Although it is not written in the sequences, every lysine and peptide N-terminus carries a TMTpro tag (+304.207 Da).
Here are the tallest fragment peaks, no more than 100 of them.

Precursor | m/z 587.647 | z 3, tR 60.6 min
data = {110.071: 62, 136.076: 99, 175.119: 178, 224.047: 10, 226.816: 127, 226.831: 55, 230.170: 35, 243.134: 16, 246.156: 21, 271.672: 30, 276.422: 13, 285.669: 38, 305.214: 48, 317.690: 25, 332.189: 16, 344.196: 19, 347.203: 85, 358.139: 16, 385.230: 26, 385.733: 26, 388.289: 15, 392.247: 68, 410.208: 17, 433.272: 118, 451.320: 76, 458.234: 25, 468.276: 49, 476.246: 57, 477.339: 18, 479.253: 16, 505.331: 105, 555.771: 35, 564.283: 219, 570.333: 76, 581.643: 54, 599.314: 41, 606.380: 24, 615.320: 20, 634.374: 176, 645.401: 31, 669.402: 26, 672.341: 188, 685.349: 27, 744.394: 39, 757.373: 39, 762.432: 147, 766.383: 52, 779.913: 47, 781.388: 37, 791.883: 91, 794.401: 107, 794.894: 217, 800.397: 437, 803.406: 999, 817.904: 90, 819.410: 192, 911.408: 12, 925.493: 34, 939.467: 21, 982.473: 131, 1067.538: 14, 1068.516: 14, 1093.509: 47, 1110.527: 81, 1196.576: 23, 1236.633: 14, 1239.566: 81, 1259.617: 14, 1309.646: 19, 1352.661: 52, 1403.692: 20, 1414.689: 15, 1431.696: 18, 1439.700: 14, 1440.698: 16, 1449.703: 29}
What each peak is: 175.12 is y1, 246.16 is y2, 347.20 is y3, 476.25 is y4, 564.28 is y9++, 685.35 is y11++, 392.25 is b1, 505.33 is b2, 634.37 is b3, 762.43 is b4, 925.49 is b5, 458.23 is y4-H2O, 615.32 is y5-NH3, 672.34 is y6-NH3, 819.41 is y7-NH3, 410.21 is y7-NH3++, 982.47 is y8-NH3, 1110.53 is y9-NH3, 555.77 is y9-NH3++, 1239.57 is y10-NH3, 1352.66 is y11-NH3, 477.34 is a2, 606.38 is a3, 581.64 is p-H2O+++, 136.08 is Imm-Y, 305.21 is whole tag
Ranked matches:
- SLEQYFGRETAR - almost certain, 99%
PTMs: only the fixed ones; Theoretical neutral mass: 1759.9178 Da; Explained intensity: 39%; Bonds covered: 9 of 11

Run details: Proteolysis: trypsin. The instrument in this experiment was Orbitrap Fusion Lumos.